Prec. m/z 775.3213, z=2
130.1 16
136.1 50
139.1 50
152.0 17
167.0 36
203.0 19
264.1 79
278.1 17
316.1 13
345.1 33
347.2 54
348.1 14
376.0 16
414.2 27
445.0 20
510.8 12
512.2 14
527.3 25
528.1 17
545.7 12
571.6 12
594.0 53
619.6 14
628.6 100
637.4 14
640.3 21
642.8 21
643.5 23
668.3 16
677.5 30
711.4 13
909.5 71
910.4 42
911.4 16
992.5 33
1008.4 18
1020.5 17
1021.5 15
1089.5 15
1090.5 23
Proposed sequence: S(+79.97)PPT(+79.97)PTALLS(+79.97)PTK
Est. probability: 95%
Modifications: phosphorylation on S1, phosphorylation on T4 and phosphorylation on S10
Calculated mass: 1548.6279 Da
Error: +0.1 ppm
Bonds covered: 3 of 12
Organism: Mus musculus
Marked peaks:
b3-H3PO4: 264.1
y9-H3PO4: 909.5
y8: 910.4
b2-H3PO4: 167.0
y3: 345.1
y4-H3PO4: 414.2
y5-H3PO4: 527.3
y10-H3PO4: 1090.5
b5 or y6-H3PO4: 640.3
b4-H3PO4: 445.0
b9-H2O: 1020.5
y1-NH3: 130.1
y8 isotope: 911.4
y4: 512.2
y7-H3PO4: 711.4
y10-H3PO4++: 545.7

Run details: Material from Mus musculus was analysed. Acquisition was done on Orbitrap Fusion Lumos. Fragments were measured at unit resolution, so match them within 0.5 m/z.